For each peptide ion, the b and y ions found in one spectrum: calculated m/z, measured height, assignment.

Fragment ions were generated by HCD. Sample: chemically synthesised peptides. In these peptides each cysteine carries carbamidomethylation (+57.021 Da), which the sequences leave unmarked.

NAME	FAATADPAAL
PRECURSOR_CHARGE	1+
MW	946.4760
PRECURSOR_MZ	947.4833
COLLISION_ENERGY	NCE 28
|| Peak m/z || Abund || assignment ||
|| 203.14 || 50 || y2 ||
|| 219.11 || 120 || b2 ||
|| 274.18 || 30 || y3 ||
|| 290.15 || 160 || b3 ||
|| 371.23 || 1000 || y4 ||
|| 391.20 || 110 || b4 ||
|| 462.23 || 70 || b5 ||
|| 486.26 || 180 || y5 ||
|| 557.29 || 20 || y6 ||
|| 577.26 || 350 || b6 ||
|| 658.34 || 30 || y7 ||
|| 674.31 || 50 || b7 ||
|| 729.38 || 40 || y8 ||
|| 745.35 || 220 || b8 ||
|| 816.39 || 260 || b9 ||
$$$$

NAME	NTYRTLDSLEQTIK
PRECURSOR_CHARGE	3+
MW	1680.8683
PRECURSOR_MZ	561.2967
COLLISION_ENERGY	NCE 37
|| Peak m/z || Abund || assignment ||
|| 147.11 || 680 || y1 ||
|| 216.10 || 200 || b2 ||
|| 260.20 || 330 || y2 ||
|| 361.24 || 450 || y3 ||
|| 489.30 || 310 || y4 ||
|| 535.26 || 50 || b4 ||
|| 618.35 || 1000 || y5 ||
|| 636.31 || 220 || b5 ||
|| 652.36 || 140 || y11++ ||
|| 731.43 || 240 || y6 ||
|| 733.90 || 400 || y12++ ||
|| 749.39 || 50 || b6 ||
|| 784.42 || 110 || y13++ ||
|| 818.46 || 360 || y7 ||
|| 864.42 || 350 || b7 ||
|| 933.49 || 490 || y8 ||
|| 951.45 || 240 || b8 ||
$$$$

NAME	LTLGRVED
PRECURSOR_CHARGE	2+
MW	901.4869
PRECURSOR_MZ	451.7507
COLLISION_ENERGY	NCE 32
|| Peak m/z || Abund || assignment ||
|| 134.04 || 30 || y1 ||
|| 215.14 || 160 || b2 ||
|| 344.68 || 20 || y6++ ||
|| 518.26 || 20 || y4 ||
|| 541.35 || 10 || b5 ||
|| 575.28 || 490 || y5 ||
|| 688.36 || 1000 || y6 ||
|| 789.41 || 510 || y7 ||
$$$$

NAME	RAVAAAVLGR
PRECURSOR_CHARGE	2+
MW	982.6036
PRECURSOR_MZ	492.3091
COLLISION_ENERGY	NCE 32
|| Peak m/z || Abund || assignment ||
|| 175.12 || 750 || y1 ||
|| 228.15 || 60 || b2 ||
|| 232.14 || 120 || y2 ||
|| 270.67 || 50 || b6++ ||
|| 320.20 || 80 || b7++ ||
|| 327.21 || 50 || b3 ||
|| 329.21 || 40 || y7++ ||
|| 345.22 || 100 || y3 ||
|| 376.74 || 30 || b8++ ||
|| 398.25 || 40 || b4 ||
|| 444.29 || 70 || y4 ||
|| 469.29 || 150 || b5 ||
|| 515.33 || 160 || y5 ||
|| 540.33 || 630 || b6 ||
|| 586.37 || 230 || y6 ||
|| 639.39 || 1000 || b7 ||
|| 657.40 || 440 || y7 ||
|| 752.48 || 410 || b8 ||
|| 756.47 || 480 || y8 ||
|| 809.50 || 440 || b9 ||
|| 827.51 || 890 || y9 ||
$$$$

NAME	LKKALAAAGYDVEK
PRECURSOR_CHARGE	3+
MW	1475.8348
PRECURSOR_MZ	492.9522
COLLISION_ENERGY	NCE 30
|| Peak m/z || Abund || assignment ||
|| 147.11 || 130 || y1 ||
|| 242.19 || 100 || b2 ||
|| 276.16 || 110 || y2 ||
|| 313.22 || 120 || b6++ ||
|| 327.16 || 70 || y5++ ||
|| 348.74 || 160 || b7++ ||
|| 355.67 || 40 || y6++ ||
|| 375.22 || 150 || y3 ||
|| 384.26 || 130 || b8++ ||
|| 391.19 || 80 || y7++ ||
|| 412.77 || 20 || b9++ ||
|| 426.71 || 30 || y8++ ||
|| 441.32 || 70 || b4 ||
|| 490.25 || 270 || y4 ||
|| 551.82 || 60 || b11++ ||
|| 554.40 || 50 || b5 ||
|| 618.34 || 200 || y12++ ||
|| 625.44 || 180 || b6 ||
|| 653.31 || 220 || y5 ||
|| 682.38 || 220 || y13++ ||
|| 696.48 || 200 || b7 ||
|| 710.34 || 1000 || y6 ||
|| 781.37 || 620 || y7 ||
|| 852.41 || 200 || y8 ||
|| 923.45 || 50 || y9 ||
$$$$

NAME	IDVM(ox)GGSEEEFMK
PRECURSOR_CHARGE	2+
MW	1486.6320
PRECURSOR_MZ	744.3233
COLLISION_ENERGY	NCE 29
|| Peak m/z || Abund || assignment ||
|| 147.11 || 150 || y1 ||
|| 229.12 || 350 || b2 ||
|| 278.15 || 120 || y2 ||
|| 328.19 || 230 || b3 ||
|| 425.22 || 130 || y3 ||
|| 475.22 || 70 || b4 ||
|| 554.26 || 100 || y4 ||
|| 580.73 || 230 || y10++ ||
|| 630.27 || 190 || y11++ ||
|| 683.31 || 70 || y5 ||
|| 812.35 || 60 || y6 ||
|| 899.38 || 120 || y7 ||
|| 956.40 || 200 || y8 ||
|| 1013.42 || 1000 || y9 ||
|| 1160.46 || 340 || y10 ||
|| 1259.53 || 90 || y11 ||
|| 1374.56 || 110 || y12 ||
$$$$

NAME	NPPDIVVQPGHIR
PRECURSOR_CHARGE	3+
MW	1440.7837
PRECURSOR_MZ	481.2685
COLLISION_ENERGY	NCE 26
|| Peak m/z || Abund || assignment ||
|| 175.12 || 30 || y1 ||
|| 212.10 || 120 || b2 ||
|| 213.13 || 10 || y3++ ||
|| 288.20 || 20 || y2 ||
|| 290.17 || 310 || y5++ ||
|| 309.16 || 10 || b3 ||
|| 354.20 || 30 || y6++ ||
|| 403.74 || 50 || y7++ ||
|| 453.27 || 90 || y8++ ||
|| 482.28 || 70 || y4 ||
|| 509.81 || 70 || y9++ ||
|| 537.27 || 60 || b5 ||
|| 567.32 || 90 || y10++ ||
|| 579.34 || 1000 || y5 ||
|| 615.85 || 520 || y11++ ||
|| 636.34 || 160 || b6 ||
|| 707.39 || 150 || y6 ||
|| 735.40 || 70 || b7 ||
|| 806.46 || 110 || y7 ||
|| 905.53 || 50 || y8 ||
|| 1018.62 || 10 || y9 ||
$$$$

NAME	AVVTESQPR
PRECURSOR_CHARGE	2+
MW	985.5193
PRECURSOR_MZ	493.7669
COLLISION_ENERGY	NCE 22
|| Peak m/z || Abund || assignment ||
|| 171.11 || 500 || b2 ||
|| 175.12 || 20 || y1 ||
|| 270.18 || 290 || b3 ||
|| 272.17 || 160 || y2 ||
|| 359.18 || 70 || y6++ ||
|| 371.23 || 110 || b4 ||
|| 400.23 || 70 || y3 ||
|| 408.71 || 580 || y7++ ||
|| 458.25 || 20 || y8++ ||
|| 487.26 || 340 || y4 ||
|| 500.27 || 60 || b5 ||
|| 587.30 || 30 || b6 ||
|| 616.30 || 360 || y5 ||
|| 715.36 || 30 || b7 ||
|| 717.35 || 1000 || y6 ||
|| 816.42 || 750 || y7 ||
$$$$

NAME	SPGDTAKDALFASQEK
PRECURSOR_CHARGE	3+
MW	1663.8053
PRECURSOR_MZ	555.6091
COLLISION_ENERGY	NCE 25
|| Peak m/z || Abund || assignment ||
|| 147.11 || 40 || y1 ||
|| 185.09 || 200 || b2 ||
|| 242.11 || 40 || b3 ||
|| 276.16 || 10 || y2 ||
|| 281.65 || 20 || y5++ ||
|| 355.18 || 330 || y6++ ||
|| 357.14 || 80 || b4 ||
|| 386.68 || 40 || b8++ ||
|| 404.21 || 20 || y3 ||
|| 411.72 || 50 || y7++ ||
|| 422.20 || 210 || b9++ ||
|| 458.19 || 30 || b5 ||
|| 478.74 || 300 || b10++ ||
|| 491.25 || 310 || y4 ||
|| 529.23 || 60 || b6 ||
|| 552.27 || 160 || b11++ ||
|| 562.28 || 730 || y5 ||
|| 568.80 || 30 || y10++ ||
|| 587.79 || 80 || b12++ ||
|| 604.32 || 50 || y11++ ||
|| 654.84 || 160 || y12++ ||
|| 657.32 || 40 || b7 ||
|| 709.35 || 1000 || y6 ||
|| 712.36 || 140 || y13++ ||
|| 740.87 || 960 || y14++ ||
|| 772.35 || 60 || b8 ||
|| 789.39 || 90 || y15++ ||
|| 822.44 || 140 || y7 ||
|| 843.38 || 280 || b9 ||
|| 893.47 || 30 || y8 ||
|| 956.47 || 280 || b10 ||
|| 1008.50 || 50 || y9 ||
|| 1103.54 || 30 || b11 ||
$$$$

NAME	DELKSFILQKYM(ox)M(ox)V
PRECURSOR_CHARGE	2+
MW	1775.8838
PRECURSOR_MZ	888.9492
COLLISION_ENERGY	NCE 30
|| Peak m/z || Abund || assignment ||
|| 245.08 || 1000 || b2 ||
|| 265.12 || 310 || y2 ||
|| 358.16 || 370 || b3 ||
|| 412.16 || 290 || y3 ||
|| 486.26 || 130 || b4 ||
|| 573.29 || 310 || b5 ||
|| 575.22 || 140 || y4 ||
|| 703.32 || 350 || y5 ||
|| 710.37 || 260 || y11++ ||
|| 720.36 || 230 || b6 ||
|| 756.89 || 50 || b12++ ||
|| 766.91 || 140 || y12++ ||
|| 830.41 || 70 || b13++ ||
|| 831.37 || 270 || y6 ||
|| 833.44 || 220 || b7 ||
|| 944.46 || 320 || y7 ||
|| 946.52 || 160 || b8 ||
|| 1057.54 || 170 || y8 ||
|| 1074.58 || 100 || b9 ||
|| 1202.68 || 50 || b10 ||
|| 1204.61 || 90 || y9 ||
|| 1291.64 || 220 || y10 ||
$$$$

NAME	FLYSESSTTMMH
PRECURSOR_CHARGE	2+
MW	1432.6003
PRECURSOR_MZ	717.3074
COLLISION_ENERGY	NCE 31
|| Peak m/z || Abund || assignment ||
|| 156.08 || 440 || y1 ||
|| 261.16 || 1000 || b2 ||
|| 287.12 || 270 || y2 ||
|| 418.16 || 190 || y3 ||
|| 424.22 || 100 || b3 ||
|| 511.26 || 30 || b4 ||
|| 519.21 || 180 || y4 ||
|| 587.23 || 30 || y10++ ||
|| 620.25 || 130 || y5 ||
|| 707.29 || 220 || y6 ||
|| 794.32 || 440 || y7 ||
|| 923.36 || 270 || y8 ||
|| 1010.39 || 650 || y9 ||
|| 1173.46 || 710 || y10 ||
|| 1286.54 || 40 || y11 ||
$$$$